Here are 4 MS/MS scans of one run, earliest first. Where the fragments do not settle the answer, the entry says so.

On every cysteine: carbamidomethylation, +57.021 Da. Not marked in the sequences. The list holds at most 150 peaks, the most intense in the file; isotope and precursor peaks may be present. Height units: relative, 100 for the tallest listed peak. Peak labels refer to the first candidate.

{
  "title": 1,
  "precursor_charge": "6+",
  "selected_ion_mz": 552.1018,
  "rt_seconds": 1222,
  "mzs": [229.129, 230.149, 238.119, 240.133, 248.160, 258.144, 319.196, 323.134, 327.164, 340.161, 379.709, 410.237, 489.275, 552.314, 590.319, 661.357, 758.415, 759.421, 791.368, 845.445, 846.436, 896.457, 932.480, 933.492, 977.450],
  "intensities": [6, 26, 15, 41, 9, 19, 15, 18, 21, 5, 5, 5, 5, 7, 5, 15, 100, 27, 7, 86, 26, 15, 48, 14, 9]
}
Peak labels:
489.275,y4
590.319,y5
661.357,y6
758.415,y7
379.709,y7²⁺
845.445,y8
230.149,internal-KE-CO
240.133,internal-KE-H2O
258.144,internal-KE
327.164,internal-AASP
759.421,y7+i
Candidate: KHRDLDTWYKEQSAAM[+15.9949]SQEAASPATVQSR
Confidence in the match: 55%
Close rivals: n/a

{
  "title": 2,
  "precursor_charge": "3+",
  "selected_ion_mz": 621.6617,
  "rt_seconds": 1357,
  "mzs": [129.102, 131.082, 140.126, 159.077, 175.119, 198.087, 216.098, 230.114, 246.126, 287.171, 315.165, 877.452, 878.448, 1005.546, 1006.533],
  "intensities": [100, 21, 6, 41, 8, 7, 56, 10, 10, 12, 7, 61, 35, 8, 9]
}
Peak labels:
175.119,y1
877.452,y7
1005.546,y8
159.077,b2
216.098,b3
315.165,b4
198.087,b3-H2O
131.082,a2
287.171,a4
230.114,internal-TQ
878.448,y7+i
Candidate: TGGVTQNSIKPYQSINR
Confidence in the match: 90%
Close rivals: n/a

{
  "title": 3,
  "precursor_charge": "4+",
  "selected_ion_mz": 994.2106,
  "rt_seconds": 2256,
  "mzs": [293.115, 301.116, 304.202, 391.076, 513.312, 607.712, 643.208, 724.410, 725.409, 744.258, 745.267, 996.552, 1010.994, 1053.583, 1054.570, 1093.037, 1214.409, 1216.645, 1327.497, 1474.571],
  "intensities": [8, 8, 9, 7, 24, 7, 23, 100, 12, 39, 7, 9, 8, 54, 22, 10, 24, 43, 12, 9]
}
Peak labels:
513.312,y4
724.410,y6
996.552,y9
1053.583,y10
1216.645,y11
1010.994,y18²⁺
643.208,b5
744.258,b6
1214.409,b10
607.712,b10²⁺
1327.497,b11
1474.571,b12
725.409,y6+i
745.267,b6+i
Candidate: CDTEHTPEEDLFTSKYEYVGENLYGGSKPNPLQR
Confidence in the match: 90%
Close rivals: n/a

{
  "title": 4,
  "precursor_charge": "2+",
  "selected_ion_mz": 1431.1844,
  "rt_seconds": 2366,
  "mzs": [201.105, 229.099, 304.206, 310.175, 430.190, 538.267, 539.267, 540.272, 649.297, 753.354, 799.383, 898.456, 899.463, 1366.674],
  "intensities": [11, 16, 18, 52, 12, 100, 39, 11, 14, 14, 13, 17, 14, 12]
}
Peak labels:
310.175,y2
538.267,y4
753.354,y6
430.190,b4
799.383,b8
898.456,b9
649.297,y5-NH3
201.105,internal-PM-CO
229.099,internal-PM
539.267,y4+i
540.272,y4+2i
899.463,b9+i
Candidate: KADDGQALVFCQYGTGGNILSQPMYK
Confidence in the match: 60%
Close rivals: n/a

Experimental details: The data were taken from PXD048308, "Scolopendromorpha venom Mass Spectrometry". About 5 ug whole venom digested with an all-in-one trypsin kit, spiked with digested E. coli standard proteins; nanoLC C18 60 min gradient, Q Exactive HF data-dependent top-20 HCD, positive mode. Sample conditions: organism: Hemiscolopendra marginata; material: whole venom; extract: tryptic digest with spiked E. coli protein standards. enzyme=trypsin. Spectra were acquired on Q Exactive HF.